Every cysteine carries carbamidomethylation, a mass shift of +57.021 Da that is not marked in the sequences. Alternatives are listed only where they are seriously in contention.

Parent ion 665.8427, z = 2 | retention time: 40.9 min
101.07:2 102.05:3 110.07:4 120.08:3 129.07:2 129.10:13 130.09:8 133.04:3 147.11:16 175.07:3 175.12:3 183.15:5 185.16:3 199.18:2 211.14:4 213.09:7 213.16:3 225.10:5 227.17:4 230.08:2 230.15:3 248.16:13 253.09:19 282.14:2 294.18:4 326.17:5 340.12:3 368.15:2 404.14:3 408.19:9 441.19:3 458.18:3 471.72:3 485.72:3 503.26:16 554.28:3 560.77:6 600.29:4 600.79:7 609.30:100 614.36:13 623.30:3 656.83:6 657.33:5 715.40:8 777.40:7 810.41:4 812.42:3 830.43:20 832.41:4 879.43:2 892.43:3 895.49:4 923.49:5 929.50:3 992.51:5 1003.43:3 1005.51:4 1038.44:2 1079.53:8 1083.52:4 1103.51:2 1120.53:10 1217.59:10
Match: IPDLDRNVCTK, probability 90%
Molecular formula: C55H95N17O19S
Share of listed intensity explained: 64%
Backbone bonds with an ion: 8 of 10
Observed mass: 1329.671 Da
Fragment ions:
- y1, 147.11
- y2, 248.16
- y3, 408.19
- y6, 777.40
- y7, 892.43
- y8, 1005.51
- y8²⁺, 503.26
- y9, 1120.53
- y9²⁺, 560.77
- y10, 1217.59
- y10²⁺, 609.30
- b2, 211.14
- b3, 326.17
- b5, 554.28
- b8, 923.49
- b9, 1083.52
- y1-H2O, 129.10
- y1-NH3, 130.09
- y2-H2O, 230.15
- y9-NH3, 1103.51
- y10-H2O²⁺, 600.29
- y10-NH3²⁺, 600.79
- a2, 183.15
- a8, 895.49
- prec-H2O²⁺, 656.83
- prec-NH3²⁺, 657.33
- int. PD, 213.09
- int. PDLD, 441.19
- imm(C(cam)), 133.04
Likely co-fragmented peptide: DHSGALQAEEFK/2 at m/z 666.32, with b2 253.09, y2 294.18, b3 340.12, y5 623.30, b10 1038.44, y10 1079.53

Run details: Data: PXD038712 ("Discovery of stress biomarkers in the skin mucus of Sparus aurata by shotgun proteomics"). Organism: Sparus aurata. Sample details: material: skin mucus; treatment: repeated net-handling. The digest was prepared with trypsin. Mass spectrometer: Q Exactive.